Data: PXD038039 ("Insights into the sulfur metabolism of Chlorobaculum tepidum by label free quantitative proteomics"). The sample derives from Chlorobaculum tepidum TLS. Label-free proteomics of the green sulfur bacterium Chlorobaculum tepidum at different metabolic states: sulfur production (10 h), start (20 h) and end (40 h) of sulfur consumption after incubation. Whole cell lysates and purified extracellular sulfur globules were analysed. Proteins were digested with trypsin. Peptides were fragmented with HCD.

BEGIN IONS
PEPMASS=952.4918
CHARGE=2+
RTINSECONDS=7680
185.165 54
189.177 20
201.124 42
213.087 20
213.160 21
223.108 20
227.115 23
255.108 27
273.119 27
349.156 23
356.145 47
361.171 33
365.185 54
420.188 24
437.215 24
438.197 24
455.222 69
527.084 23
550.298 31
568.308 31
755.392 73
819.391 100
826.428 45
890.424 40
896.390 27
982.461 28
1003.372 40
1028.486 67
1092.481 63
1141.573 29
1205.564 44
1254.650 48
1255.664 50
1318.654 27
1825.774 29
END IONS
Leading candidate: SLGNTILLSDAPEEVM(ox)AK [very likely, 90%]
Formula: C81H138N20O30S
Precursor error: +4.3 ppm
Matched intensity: 66%
Backbone bonds with an ion: 7 of 17
Species: Chlorobaculum tepidum
Measured neutral mass: 1902.969 Da
Order taken from the database: S1-L2, G3-I6, S9-D10, P12-V15, M16-K18
Peaks accounted for: [(201.12, "b2"), (255.11, "int. GNT-18"), (273.12, "int. GNT"), (356.15, "int. PEE"), (365.19, "y3"), (455.22, "b5-18"), (568.31, "b6-18"), (755.39, "y7-64"), (819.39, "y7"), (826.43, "y8-64"), (890.42, "y8"), (1028.49, "y10-64"), (1092.48, "y10"), (1141.57, "y11-64"), (1205.56, "y11"), (1254.65, "y12-64"), (1255.66, "y12-64 isotope"), (1318.65, "y12")]